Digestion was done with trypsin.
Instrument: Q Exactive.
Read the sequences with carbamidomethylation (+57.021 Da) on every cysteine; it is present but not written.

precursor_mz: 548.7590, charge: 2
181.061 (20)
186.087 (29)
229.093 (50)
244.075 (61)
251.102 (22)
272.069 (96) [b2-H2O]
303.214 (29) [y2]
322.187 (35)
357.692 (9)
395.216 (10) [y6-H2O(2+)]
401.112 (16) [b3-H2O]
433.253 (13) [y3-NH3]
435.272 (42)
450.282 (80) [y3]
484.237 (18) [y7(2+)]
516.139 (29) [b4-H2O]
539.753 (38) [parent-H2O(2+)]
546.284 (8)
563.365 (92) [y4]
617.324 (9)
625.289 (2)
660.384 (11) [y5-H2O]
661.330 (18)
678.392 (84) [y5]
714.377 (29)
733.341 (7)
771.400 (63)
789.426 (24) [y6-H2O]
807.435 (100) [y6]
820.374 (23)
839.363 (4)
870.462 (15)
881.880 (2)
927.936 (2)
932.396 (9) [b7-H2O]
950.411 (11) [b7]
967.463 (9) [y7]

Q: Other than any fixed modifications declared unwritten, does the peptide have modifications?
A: The answer is no.

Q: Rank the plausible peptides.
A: {"ECEDIFRK": 0.99}

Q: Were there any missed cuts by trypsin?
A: 1 in total, after R7.

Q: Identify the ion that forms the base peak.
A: The annotation at m/z 807.435 is y6, which stands for the last 6 residues (EDIFRK), charge 1+.